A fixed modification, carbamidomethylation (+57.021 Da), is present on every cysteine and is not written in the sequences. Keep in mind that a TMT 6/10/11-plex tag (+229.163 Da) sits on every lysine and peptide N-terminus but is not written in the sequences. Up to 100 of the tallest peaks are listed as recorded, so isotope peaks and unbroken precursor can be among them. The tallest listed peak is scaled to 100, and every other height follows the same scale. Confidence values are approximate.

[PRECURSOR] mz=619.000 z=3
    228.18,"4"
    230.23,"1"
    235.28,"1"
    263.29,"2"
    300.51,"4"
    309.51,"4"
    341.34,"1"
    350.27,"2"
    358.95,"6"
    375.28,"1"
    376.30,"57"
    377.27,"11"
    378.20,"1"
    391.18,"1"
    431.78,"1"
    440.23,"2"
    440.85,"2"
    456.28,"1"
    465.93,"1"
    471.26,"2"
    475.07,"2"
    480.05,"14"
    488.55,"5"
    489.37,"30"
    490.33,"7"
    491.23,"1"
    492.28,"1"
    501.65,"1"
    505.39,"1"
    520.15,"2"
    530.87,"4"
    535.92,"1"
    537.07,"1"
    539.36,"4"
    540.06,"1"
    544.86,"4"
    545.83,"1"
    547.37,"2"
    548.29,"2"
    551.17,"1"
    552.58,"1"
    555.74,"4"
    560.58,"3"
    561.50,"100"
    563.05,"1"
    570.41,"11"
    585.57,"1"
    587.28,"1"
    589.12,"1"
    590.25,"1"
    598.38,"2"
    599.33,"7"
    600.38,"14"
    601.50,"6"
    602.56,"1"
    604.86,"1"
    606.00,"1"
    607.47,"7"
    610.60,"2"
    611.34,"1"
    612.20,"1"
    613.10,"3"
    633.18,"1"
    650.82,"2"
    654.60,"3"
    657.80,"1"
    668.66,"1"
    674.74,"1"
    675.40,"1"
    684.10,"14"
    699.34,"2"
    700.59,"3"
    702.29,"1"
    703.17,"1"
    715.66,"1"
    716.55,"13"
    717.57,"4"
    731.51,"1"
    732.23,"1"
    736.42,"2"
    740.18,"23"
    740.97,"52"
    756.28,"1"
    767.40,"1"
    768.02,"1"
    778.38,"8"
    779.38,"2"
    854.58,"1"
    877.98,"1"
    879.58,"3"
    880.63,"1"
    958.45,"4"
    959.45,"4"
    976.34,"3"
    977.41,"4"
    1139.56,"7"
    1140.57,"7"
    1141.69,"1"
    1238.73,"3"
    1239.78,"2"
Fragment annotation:
y1	376.30
y2	489.37
y4	716.55
y4^2	358.95
y5	879.58
y7^2	539.36
b3	607.47
b5	778.38
b7	976.34
b8	1139.56
b8^2	570.41
b9	1238.73
b10^2	684.10
b11^2	740.18
y3-NH3	600.38
b7-H2O	958.45
b7-H2O^2	480.05
b8-H2O^2	561.50
y1 isotope	377.27
y2 isotope	490.33
y3-NH3 isotope	601.50
y4 isotope	717.57
b5 isotope	779.38
y5 isotope	880.63
b9 isotope	1239.78
Top candidate: MMN(deam)GNPTYVQLK
Conf.: probable, 95%
Modifications: deamidation on N3; Molecular formula: C76[13C]8H137N17[15N]2O23S2; Calculated mass: 1853.9785 Da; Bond coverage: 7 of 11; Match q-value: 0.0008; Observed mass: 1853.978 Da

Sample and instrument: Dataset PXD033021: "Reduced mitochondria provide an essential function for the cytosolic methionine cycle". Sample from Paratrimastix pyriformis. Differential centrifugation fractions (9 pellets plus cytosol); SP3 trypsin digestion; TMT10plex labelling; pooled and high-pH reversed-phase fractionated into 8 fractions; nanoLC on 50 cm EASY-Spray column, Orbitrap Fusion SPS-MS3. Conditions of this sample: material: cells; tmt channels: differential centrifugation subcellular fractions (LOPIT). The digest was prepared with trypsin. MS instrument: Orbitrap Fusion | fragmentation: CID. Fragment tolerance: 0.5 m/z.